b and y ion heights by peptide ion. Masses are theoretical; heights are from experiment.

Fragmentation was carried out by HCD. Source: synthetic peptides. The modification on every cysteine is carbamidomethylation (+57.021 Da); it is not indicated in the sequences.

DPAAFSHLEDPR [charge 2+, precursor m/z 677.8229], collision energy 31
- 175.119 : 60 = y1
- 213.087 : 20 = b2
- 272.172 : 999 = y2
- 284.124 : 70 = b3
- 355.161 : 60 = b4
- 502.230 : 30 = b5
- 589.262 : 10 = b6
- 620.309 : 20 = y11++
- 629.325 : 10 = y5
- 726.321 : 30 = b7
- 766.384 : 30 = y6
- 839.405 : 30 = b8
- 853.416 : 70 = y7
- 968.447 : 170 = b9
- 1000.485 : 60 = y8
- 1071.522 : 30 = y9
- 1083.474 : 230 = b10
- 1142.559 : 10 = y10

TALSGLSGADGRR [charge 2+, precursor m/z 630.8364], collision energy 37
- 173.092 : 430 = b2
- 175.119 : 579 = y1
- 286.176 : 140 = b3
- 388.242 : 340 = y3
- 416.225 : 40 = y8++
- 430.230 : 70 = b5
- 444.736 : 80 = y9++
- 488.252 : 130 = y10++
- 503.268 : 70 = y4
- 544.794 : 170 = y11++
- 580.313 : 90 = y12++
- 630.346 : 470 = b7
- 631.327 : 999 = y6
- 718.359 : 40 = y7
- 1086.554 : 50 = b12

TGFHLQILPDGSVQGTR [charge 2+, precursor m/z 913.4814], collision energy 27
- 175.119 : 30 = y1
- 333.188 : 30 = y3
- 443.204 : 320 = b4
- 461.247 : 30 = y4
- 556.288 : 400 = b5
- 684.346 : 390 = b6
- 704.369 : 340 = y7
- 760.913 : 190 = y14++
- 797.430 : 430 = b7
- 819.396 : 40 = y8
- 834.447 : 40 = y15++
- 910.515 : 430 = b8
- 916.448 : 999 = y9
- 1029.532 : 589 = y10
- 1122.594 : 50 = b10
- 1142.616 : 330 = y11
- 1270.675 : 430 = y12
- 1383.759 : 250 = y13

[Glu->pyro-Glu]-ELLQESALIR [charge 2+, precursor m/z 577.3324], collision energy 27
- 175.119 : 260 = y1
- 225.123 : 40 = b2
- 280.182 : 10 = y5++
- 288.203 : 220 = y2
- 338.207 : 300 = b3
- 401.287 : 200 = y3
- 408.732 : 270 = y7++
- 465.274 : 200 = y8++
- 466.266 : 180 = b4
- 472.324 : 210 = y4
- 559.356 : 739 = y5
- 595.309 : 180 = b5
- 682.341 : 30 = b6
- 688.399 : 999 = y6
- 753.378 : 20 = b7
- 816.457 : 410 = y7
- 866.462 : 40 = b8
- 929.541 : 20 = y8

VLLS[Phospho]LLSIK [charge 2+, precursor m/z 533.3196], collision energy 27
- 147.113 : 160 = y1
- 213.160 : 819 = b2
- 260.197 : 130 = y2
- 326.244 : 110 = b3
- 573.397 : 160 = y5
- 740.395 : 490 = y6
- 853.479 : 999 = y7
- 966.564 : 160 = y8

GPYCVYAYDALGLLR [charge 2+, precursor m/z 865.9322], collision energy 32
- 155.081 : 250 = b2
- 175.119 : 160 = y1
- 288.203 : 30 = y2
- 318.145 : 220 = b3
- 458.309 : 90 = y4
- 478.175 : 160 = b4
- 571.393 : 40 = y5
- 577.244 : 140 = b5
- 642.430 : 270 = y6
- 707.363 : 20 = y12++
- 740.307 : 60 = b6
- 757.457 : 180 = y7
- 811.344 : 30 = b7
- 837.421 : 50 = y14++
- 920.520 : 400 = y8
- 991.557 : 579 = y9
- 1154.620 : 999 = y10
- 1253.689 : 330 = y11
- 1413.719 : 240 = y12
- 1576.783 : 80 = y13

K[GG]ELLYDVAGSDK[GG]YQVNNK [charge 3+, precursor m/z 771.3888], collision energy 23
- 147.113 : 80 = y1
- 261.156 : 200 = y2
- 372.188 : 350 = b2
- 375.199 : 450 = y3
- 438.727 : 90 = b6++
- 474.267 : 360 = y4
- 485.272 : 270 = b3
- 488.261 : 150 = b7++
- 504.267 : 230 = y7++
- 523.779 : 80 = b8++
- 552.290 : 40 = b9++
- 561.781 : 130 = y8++
- 595.806 : 40 = b10++
- 598.356 : 300 = b4
- 602.326 : 290 = y5
- 605.297 : 210 = y9++
- 633.807 : 490 = y10++
- 669.326 : 380 = y11++
- 718.860 : 290 = y12++
- 761.419 : 200 = b5
- 765.389 : 999 = y6
- 774.389 : 190 = b12++
- 776.374 : 180 = y13++
- 855.920 : 140 = b13++
- 857.905 : 370 = y14++
- 876.446 : 480 = b6
- 914.447 : 320 = y15++
- 919.950 : 200 = b14++
- 969.484 : 320 = b15++
- 970.989 : 629 = y16++
- 975.515 : 360 = b7
- 1007.527 : 70 = y7
- 1026.505 : 80 = b16++
- 1035.510 : 90 = y17++
- 1046.552 : 320 = b8
- 1083.527 : 70 = b17++
- 1103.573 : 130 = b9
- 1122.554 : 140 = y8
- 1209.586 : 100 = y9
- 1266.607 : 310 = y10
- 1337.644 : 90 = y11

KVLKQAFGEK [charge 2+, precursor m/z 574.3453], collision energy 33
- 147.113 : 397 = y1
- 228.171 : 127 = b2
- 276.155 : 48 = y2
- 333.177 : 190 = y3
- 341.255 : 111 = b3
- 460.764 : 95 = y8++
- 469.350 : 48 = b4
- 480.245 : 254 = y4
- 510.298 : 127 = y9++
- 551.282 : 301 = y5
- 668.445 : 48 = b6
- 679.341 : 428 = y6
- 807.436 : 460 = y7
- 815.514 : 63 = b7
- 872.535 : 32 = b8
- 920.520 : 999 = y8
- 1001.578 : 238 = b9
- 1019.588 : 444 = y9

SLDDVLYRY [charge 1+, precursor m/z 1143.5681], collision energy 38
- 201.123 : 559 = b2
- 316.150 : 310 = b3
- 338.182 : 240 = y2
- 431.177 : 999 = b4
- 501.246 : 110 = y3
- 530.246 : 280 = b5
- 614.330 : 90 = y4
- 643.330 : 60 = b6
- 713.398 : 719 = y5
- 828.425 : 400 = y6
- 943.452 : 20 = y7
- 962.494 : 60 = b8

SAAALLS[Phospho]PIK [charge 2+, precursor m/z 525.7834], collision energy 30
- 147.113 : 160 = y1
- 159.076 : 999 = b2
- 230.114 : 749 = b3
- 301.151 : 390 = b4
- 357.250 : 310 = y3
- 375.712 : 130 = y6++
- 411.230 : 50 = y7++
- 414.235 : 70 = b5
- 446.749 : 50 = y8++
- 524.248 : 210 = y4
- 527.319 : 30 = b6
- 637.332 : 390 = y5
- 750.416 : 679 = y6
- 821.453 : 739 = y7
- 892.490 : 889 = y8
- 963.527 : 40 = y9

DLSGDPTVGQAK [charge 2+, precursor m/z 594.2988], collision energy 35
- 147.113 : 100 = y1
- 218.150 : 80 = y2
- 229.118 : 430 = b2
- 316.150 : 80 = b3
- 346.208 : 50 = y3
- 350.703 : 210 = y7++
- 373.172 : 30 = b4
- 403.230 : 380 = y4
- 408.217 : 20 = y8++
- 488.199 : 30 = b5
- 502.298 : 170 = y5
- 603.346 : 120 = y6
- 700.399 : 999 = y7
- 815.426 : 60 = y8
- 872.447 : 200 = y9
- 959.479 : 400 = y10

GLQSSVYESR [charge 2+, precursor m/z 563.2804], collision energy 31
- 171.113 : 190 = b2
- 175.119 : 30 = y1
- 262.151 : 190 = y2
- 299.171 : 130 = b3
- 327.166 : 10 = y5++
- 386.203 : 40 = b4
- 391.194 : 140 = y3
- 478.228 : 60 = y8++
- 554.257 : 529 = y4
- 653.325 : 250 = y5
- 740.357 : 410 = y6
- 827.389 : 999 = y7
- 955.448 : 290 = y8